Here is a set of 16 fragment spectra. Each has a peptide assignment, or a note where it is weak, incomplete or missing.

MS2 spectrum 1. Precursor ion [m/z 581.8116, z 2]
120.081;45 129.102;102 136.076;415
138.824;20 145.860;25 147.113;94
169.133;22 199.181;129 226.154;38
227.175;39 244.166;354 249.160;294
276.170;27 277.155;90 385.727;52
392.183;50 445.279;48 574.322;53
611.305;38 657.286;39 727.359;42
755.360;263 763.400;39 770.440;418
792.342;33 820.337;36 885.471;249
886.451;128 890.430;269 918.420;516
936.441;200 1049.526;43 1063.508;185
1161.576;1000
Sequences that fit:
#1 YLDPVEGLQK as its M+1 isotope	99%
Formula: C53H84N12O17
Calculated mass: 1160.6077 Da
Order not shown by the fragments: Y1-L2, P4-V5, G7-Q9
Peak assignments: 147.113 = y1, 445.279 = y4, 574.322 = y5, 770.440 = y7, 385.727 = y7++, 885.471 = y8, 277.155 = b2, 392.183 = b3, 129.102 = y1-H2O, 249.160 = a2, 136.076 = imm(Y)

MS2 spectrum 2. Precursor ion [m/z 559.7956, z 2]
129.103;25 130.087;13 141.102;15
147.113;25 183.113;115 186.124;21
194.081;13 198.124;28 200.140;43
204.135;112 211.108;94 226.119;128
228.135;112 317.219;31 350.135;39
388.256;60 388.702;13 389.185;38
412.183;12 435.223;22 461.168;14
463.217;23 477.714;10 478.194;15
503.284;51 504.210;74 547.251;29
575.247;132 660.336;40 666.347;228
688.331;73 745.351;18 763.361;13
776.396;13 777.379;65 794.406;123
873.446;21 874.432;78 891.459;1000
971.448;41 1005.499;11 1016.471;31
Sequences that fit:
#1 LNPQYDAIGK	99%
Formula: C50H79N13O16
Calculated mass: 1117.5768 Da
Order not shown by the fragments: none
Peak assignments: 147.113 = y1, 204.135 = y2, 317.219 = y3, 388.256 = y4, 503.284 = y5, 666.347 = y6, 794.406 = y7, 891.459 = y8, 1005.499 = y9, 228.135 = b2, 129.103 = y1-H2O, 130.087 = y1-NH3, 186.124 = y2-H2O, 776.396 = y7-H2O, 777.379 = y7-NH3, 388.702 = y7-H2O++, 873.446 = y8-H2O, 874.432 = y8-NH3, 211.108 = b2-NH3, 200.140 = a2, 198.124 = internal-PQ-CO, 226.119 = internal-PQ, 350.135 = internal-YDA, 389.185 = internal-PQY, 463.217 = internal-YDAI, 478.194 = internal-QYDA, 504.210 = internal-PQYD, 575.247 = internal-PQYDA, 688.331 = internal-PQYDAI

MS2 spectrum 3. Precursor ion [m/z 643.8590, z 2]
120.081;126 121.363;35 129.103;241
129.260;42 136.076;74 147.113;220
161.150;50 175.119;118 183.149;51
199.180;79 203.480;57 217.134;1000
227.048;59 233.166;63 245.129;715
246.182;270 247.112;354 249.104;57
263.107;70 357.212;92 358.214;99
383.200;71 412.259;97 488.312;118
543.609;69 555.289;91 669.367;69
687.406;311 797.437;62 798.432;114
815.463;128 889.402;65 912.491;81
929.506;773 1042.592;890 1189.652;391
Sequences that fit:
#1 PFLNQAQIEVK	99%
Formula: C59H95N15O17
Calculated mass: 1285.7030 Da
Order not shown by the fragments: A6-Q7
Peak assignments: 147.113 = y1, 246.182 = y2, 488.312 = y4, 687.406 = y6, 815.463 = y7, 929.506 = y8, 1042.592 = y9, 1189.652 = y10, 245.129 = b2, 358.214 = b3, 912.491 = b8, 129.103 = y1-H2O, 357.212 = y3-H2O, 798.432 = y7-NH3, 217.134 = a2, 120.081 = imm(F)

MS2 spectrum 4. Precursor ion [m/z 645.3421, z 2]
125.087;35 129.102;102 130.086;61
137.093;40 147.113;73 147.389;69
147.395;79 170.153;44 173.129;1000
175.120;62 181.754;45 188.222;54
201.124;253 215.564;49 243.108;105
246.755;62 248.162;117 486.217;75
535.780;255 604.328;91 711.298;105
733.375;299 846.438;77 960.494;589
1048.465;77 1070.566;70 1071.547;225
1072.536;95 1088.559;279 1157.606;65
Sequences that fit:
#1 TVQNLENEITK as its M+1 isotope	99%
Formula: C54H93N15O21
Calculated mass: 1287.6670 Da
Order not shown by the fragments: T1-V2, N4-L5, N7-I9
Peak assignments: 147.113 = y1, 248.162 = y2, 604.328 = y5, 733.375 = y6, 960.494 = y8, 1088.559 = y9, 201.124 = b2, 129.102 = y1-H2O, 130.086 = y1-NH3, 1071.547 = y9-NH3, 535.780 = y9-H2O++, 173.129 = a2, 243.108 = internal-QN, 486.217 = internal-LENE

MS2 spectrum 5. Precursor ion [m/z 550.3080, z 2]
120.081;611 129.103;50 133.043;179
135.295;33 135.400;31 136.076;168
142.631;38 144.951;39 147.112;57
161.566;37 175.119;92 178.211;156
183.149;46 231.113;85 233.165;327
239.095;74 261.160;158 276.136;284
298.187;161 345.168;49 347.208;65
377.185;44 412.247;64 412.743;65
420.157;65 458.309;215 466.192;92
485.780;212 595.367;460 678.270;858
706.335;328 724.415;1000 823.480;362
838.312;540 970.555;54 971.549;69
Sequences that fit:
#1 GAFVEHGLLR as its M+1 isotope	99%
Formula: C50H79N15O13
Calculated mass: 1097.5982 Da
Order not shown by the fragments: G1-A2, G7-L9
Peak assignments: 175.119 = y1, 458.309 = y4, 595.367 = y5, 298.187 = y5++, 724.415 = y6, 823.480 = y7, 412.247 = y7++, 970.555 = y8, 485.780 = y8++, 276.136 = b3, 120.081 = imm(F)

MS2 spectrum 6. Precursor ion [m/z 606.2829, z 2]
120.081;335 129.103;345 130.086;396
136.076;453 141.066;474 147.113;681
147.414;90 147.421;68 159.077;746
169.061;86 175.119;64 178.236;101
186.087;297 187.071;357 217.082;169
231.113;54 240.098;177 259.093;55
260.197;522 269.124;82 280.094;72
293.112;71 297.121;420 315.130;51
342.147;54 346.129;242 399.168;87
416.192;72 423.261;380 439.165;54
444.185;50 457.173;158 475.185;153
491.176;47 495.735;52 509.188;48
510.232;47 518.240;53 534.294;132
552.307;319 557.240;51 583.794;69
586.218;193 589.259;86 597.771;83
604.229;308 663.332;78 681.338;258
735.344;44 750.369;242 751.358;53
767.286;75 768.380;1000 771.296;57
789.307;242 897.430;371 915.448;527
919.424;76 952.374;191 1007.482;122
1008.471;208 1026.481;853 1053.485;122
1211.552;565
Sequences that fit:
#1 GE(-h2o)QFSEEYLK	25%
#2 GEQFS(-h2o)EEYLK	5%
These differ only in where the modification sits.
Peak assignments (best match): 147.113 = y1, 260.197 = y2, 423.261 = y3, 552.307 = y4, 768.380 = y6, 915.448 = y7, 169.061 = b2, 297.121 = b3, 444.185 = b4, 789.307 = b7, 952.374 = b8, 129.103 = y1-H2O, 130.086 = y1-NH3, 534.294 = y4-H2O, 663.332 = y5-H2O, 750.369 = y6-H2O, 751.358 = y6-NH3, 897.430 = y7-H2O, 1026.481 = y8-NH3, 280.094 = b3-NH3, 771.296 = b7-H2O, 141.066 = a2, 269.124 = a3, 416.192 = a4, 597.771 = parent-NH3++, 217.082 = internal-SE, 240.098 = internal-E(-h2o)Q, 259.093 = internal-EE, 293.112 = internal-EY, 509.188 = internal-SEEY, 120.081 = imm(F), 136.076 = imm(Y)

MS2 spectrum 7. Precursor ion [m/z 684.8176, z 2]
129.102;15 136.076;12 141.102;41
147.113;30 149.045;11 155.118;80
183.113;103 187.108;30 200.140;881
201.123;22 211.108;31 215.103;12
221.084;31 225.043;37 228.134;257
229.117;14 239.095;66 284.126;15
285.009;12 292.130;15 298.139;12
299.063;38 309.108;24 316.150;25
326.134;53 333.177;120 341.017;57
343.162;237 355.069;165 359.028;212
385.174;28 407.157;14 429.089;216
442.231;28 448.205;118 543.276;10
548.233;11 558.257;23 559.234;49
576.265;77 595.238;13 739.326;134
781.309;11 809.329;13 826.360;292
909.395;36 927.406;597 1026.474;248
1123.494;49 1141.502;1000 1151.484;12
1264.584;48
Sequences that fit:
#1 NIDVTSYQN(deam)GEK	99%
Formula: C57H89N15O24
Calculated mass: 1367.6205 Da
Order not shown by the fragments: N1-I2, G10-E11
Peak assignments: 147.113 = y1, 333.177 = y3, 448.205 = y4, 576.265 = y5, 739.326 = y6, 826.360 = y7, 927.406 = y8, 1026.474 = y9, 1141.502 = y10, 228.134 = b2, 343.162 = b3, 442.231 = b4, 543.276 = b5, 129.102 = y1-H2O, 316.150 = y3-NH3, 558.257 = y5-H2O, 559.234 = y5-NH3, 809.329 = y7-NH3, 909.395 = y8-H2O, 1123.494 = y10-H2O, 211.108 = b2-NH3, 326.134 = b3-NH3, 200.140 = a2, 183.113 = internal-VT-H2O, 187.108 = internal-DV-CO, 201.123 = internal-VT, 215.103 = internal-DV, 229.117 = internal-ID, 292.130 = internal-YQ, 407.157 = internal-YQN(deam), 136.076 = imm(Y)

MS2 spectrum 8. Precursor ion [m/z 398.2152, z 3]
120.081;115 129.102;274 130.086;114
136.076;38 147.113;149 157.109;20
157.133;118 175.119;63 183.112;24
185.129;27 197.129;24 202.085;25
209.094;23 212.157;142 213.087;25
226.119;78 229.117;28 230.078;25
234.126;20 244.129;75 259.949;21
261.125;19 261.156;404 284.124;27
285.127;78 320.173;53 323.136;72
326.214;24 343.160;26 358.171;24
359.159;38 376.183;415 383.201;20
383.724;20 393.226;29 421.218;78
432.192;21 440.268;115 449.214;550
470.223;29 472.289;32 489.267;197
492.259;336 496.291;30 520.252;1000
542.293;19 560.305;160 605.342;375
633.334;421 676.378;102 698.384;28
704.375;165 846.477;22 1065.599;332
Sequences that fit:
#1 RYEALALN(deam)NK	98%
Formula: C52H85N15O17
Calculated mass: 1191.6248 Da
Order not shown by the fragments: R1-Y2
Peak assignments: 147.113 = y1, 261.156 = y2, 376.183 = y3, 489.267 = y4, 560.305 = y5, 320.173 = b2, 449.214 = b3, 520.252 = b4, 633.334 = b5, 704.375 = b6, 129.102 = y1-H2O, 130.086 = y1-NH3, 244.129 = y2-NH3, 358.171 = y3-H2O, 359.159 = y3-NH3, 432.192 = b3-NH3, 421.218 = a3, 492.259 = a4, 605.342 = a5, 676.378 = a6, 157.133 = internal-AL-CO, 185.129 = internal-AL, 202.085 = internal-N(deam)N-CO, 229.117 = internal-LN(deam), 230.078 = internal-N(deam)N, 343.160 = internal-LN(deam)N, 136.076 = imm(Y)

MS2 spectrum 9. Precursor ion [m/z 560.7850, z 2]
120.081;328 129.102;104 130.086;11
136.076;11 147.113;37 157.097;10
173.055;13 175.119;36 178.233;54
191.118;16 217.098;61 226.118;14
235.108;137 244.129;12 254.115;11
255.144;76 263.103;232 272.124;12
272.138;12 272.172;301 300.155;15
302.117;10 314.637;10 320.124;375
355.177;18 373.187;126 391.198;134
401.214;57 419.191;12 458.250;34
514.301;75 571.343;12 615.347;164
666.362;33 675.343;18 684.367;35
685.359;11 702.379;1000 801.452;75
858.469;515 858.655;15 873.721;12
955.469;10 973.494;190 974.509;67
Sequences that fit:
#1 FDGVSTIEPR	99%
Formula: C49H77N13O17
Calculated mass: 1119.5560 Da
Order not shown by the fragments: none
Peak assignments: 175.119 = y1, 272.172 = y2, 401.214 = y3, 514.301 = y4, 615.347 = y5, 702.379 = y6, 801.452 = y7, 858.469 = y8, 973.494 = y9, 263.103 = b2, 320.124 = b3, 419.191 = b4, 255.144 = y2-NH3, 684.367 = y6-H2O, 685.359 = y6-NH3, 302.117 = b3-H2O, 235.108 = a2, 391.198 = a4, 129.102 = internal-GV-CO, 157.097 = internal-GV, 173.055 = internal-DG, 226.118 = internal-GVS-H2O, 244.129 = internal-GVS, 272.124 = internal-DGV, 120.081 = imm(F)

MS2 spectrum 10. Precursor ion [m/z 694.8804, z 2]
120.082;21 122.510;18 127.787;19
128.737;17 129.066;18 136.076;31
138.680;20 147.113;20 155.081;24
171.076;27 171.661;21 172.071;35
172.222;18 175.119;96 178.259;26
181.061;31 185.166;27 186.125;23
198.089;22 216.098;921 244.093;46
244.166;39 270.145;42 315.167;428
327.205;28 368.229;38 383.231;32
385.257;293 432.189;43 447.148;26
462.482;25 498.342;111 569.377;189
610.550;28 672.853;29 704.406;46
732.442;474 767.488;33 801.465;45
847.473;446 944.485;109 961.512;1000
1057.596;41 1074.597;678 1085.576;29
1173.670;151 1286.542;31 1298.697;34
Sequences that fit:
#1 TNVLNN(deam)YALPLR	99%
Formula: C62H101N17O19
Calculated mass: 1387.7460 Da
Order not shown by the fragments: T1-N2, P10-L11
Peak assignments: 175.119 = y1, 385.257 = y3, 498.342 = y4, 569.377 = y5, 732.442 = y6, 847.473 = y7, 961.512 = y8, 1074.597 = y9, 1173.670 = y10, 216.098 = b2, 315.167 = b3, 368.229 = y3-NH3, 944.485 = y8-NH3, 198.089 = b2-H2O, 327.205 = internal-NVL, 136.076 = imm(Y)

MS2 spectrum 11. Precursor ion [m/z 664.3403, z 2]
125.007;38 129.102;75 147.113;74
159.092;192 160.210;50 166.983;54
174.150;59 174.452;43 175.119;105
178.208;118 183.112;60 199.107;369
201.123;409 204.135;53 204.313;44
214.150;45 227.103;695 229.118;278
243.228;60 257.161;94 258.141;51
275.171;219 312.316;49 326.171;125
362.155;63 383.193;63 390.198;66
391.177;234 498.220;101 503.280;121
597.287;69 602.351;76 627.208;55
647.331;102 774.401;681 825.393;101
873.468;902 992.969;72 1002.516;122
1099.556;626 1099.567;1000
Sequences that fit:
#1 VEPEVGDVIN(deam)QK	99%
Formula: C57H94N14O22
Calculated mass: 1326.6667 Da
Order not shown by the fragments: V1-E2, G6-D7
Peak assignments: 147.113 = y1, 275.171 = y2, 390.198 = y3, 503.280 = y4, 602.351 = y5, 774.401 = y7, 873.468 = y8, 1002.516 = y9, 1099.567 = y10, 229.118 = b2, 326.171 = b3, 825.393 = b8, 129.102 = y1-H2O, 257.161 = y2-H2O, 201.123 = a2, 199.107 = internal-EP-CO, 227.103 = internal-EP, 383.193 = internal-PEVG, 498.220 = internal-PEVGD, 597.287 = internal-PEVGDV

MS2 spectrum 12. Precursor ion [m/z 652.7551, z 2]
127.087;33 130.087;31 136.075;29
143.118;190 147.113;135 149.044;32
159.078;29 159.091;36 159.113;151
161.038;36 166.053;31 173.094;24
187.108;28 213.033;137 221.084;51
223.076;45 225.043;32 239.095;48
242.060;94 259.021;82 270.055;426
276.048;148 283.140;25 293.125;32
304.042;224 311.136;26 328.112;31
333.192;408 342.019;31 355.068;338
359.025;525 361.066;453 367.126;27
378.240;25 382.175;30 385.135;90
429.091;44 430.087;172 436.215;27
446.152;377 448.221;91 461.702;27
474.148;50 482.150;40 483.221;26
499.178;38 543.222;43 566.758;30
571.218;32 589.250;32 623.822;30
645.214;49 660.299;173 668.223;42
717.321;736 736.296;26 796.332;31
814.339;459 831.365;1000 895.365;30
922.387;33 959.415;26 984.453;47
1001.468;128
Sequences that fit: unidentified

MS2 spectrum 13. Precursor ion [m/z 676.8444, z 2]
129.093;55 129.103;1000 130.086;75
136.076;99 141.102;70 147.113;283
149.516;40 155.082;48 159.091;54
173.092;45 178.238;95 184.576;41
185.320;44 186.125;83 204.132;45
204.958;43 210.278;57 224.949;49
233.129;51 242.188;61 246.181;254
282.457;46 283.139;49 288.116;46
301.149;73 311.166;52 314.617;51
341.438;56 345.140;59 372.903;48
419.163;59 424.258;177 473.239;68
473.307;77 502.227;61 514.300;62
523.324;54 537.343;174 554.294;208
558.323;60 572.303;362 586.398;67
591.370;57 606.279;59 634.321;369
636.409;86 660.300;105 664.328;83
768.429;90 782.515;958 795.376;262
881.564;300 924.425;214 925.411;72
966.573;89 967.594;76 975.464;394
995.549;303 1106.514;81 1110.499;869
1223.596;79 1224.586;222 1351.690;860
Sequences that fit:
#1 KLWEMSAEMVK as its M+1 isotope	99%
Formula: C60H98N14O17S2
Calculated mass: 1350.6676 Da
Order not shown by the fragments: S6-E8
Peak assignments: 147.113 = y1, 246.181 = y2, 664.328 = y6, 795.376 = y7, 924.425 = y8, 1110.499 = y9, 1223.596 = y10, 242.188 = b2, 975.464 = b8, 1106.514 = b9, 129.103 = y1-H2O, 130.086 = y1-NH3, 419.163 = internal-EMSA, 159.091 = imm(W)

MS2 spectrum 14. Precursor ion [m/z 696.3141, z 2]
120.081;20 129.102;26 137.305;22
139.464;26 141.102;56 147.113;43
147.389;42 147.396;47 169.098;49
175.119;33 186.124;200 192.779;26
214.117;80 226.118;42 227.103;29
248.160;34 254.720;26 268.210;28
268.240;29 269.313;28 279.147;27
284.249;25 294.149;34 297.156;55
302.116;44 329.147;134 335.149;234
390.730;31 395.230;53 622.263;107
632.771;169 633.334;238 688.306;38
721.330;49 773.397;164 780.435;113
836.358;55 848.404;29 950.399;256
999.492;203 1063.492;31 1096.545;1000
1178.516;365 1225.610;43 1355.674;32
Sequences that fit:
#1 NVDINDVTAN(deam)C(cam)R	98%
Formula: C54H90N18O23S
Calculated mass: 1390.6147 Da
Order not shown by the fragments: N1-V2, T8-N10
Peak assignments: 175.119 = y1, 335.149 = y2, 622.263 = y5, 721.330 = y6, 836.358 = y7, 950.399 = y8, 1063.492 = y9, 1178.516 = y10, 214.117 = b2, 329.147 = b3, 186.124 = a2

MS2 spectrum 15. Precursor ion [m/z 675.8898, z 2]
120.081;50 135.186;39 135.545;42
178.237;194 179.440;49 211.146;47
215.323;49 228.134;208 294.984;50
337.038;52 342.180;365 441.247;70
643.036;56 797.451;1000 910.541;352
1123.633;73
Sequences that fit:
#1 (carb)-ALNVLPPDVLTR	35%
Peak assignments: 797.451 = y7, 910.541 = y8, 1123.633 = y10, 228.134 = b2, 342.180 = b3, 441.247 = b4, 211.146 = internal-LP

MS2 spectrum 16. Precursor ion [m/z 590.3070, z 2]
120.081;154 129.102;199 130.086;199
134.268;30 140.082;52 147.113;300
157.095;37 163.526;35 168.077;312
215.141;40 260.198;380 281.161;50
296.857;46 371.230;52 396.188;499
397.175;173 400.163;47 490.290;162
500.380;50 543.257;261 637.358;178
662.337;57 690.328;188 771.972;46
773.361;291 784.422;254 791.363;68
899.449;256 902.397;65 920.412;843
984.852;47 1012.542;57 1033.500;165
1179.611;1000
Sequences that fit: none found

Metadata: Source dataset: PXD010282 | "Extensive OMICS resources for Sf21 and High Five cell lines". Species in the dataset: Spodoptera frugiperda and Trichoplusia ni. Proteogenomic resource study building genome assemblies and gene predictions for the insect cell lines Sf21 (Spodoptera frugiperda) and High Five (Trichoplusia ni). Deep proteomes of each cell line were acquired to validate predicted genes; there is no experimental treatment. The proteins underwent trypsin digestion. Processing: isotope clusters collapsed and converted to charge 1; other peaks left as measured.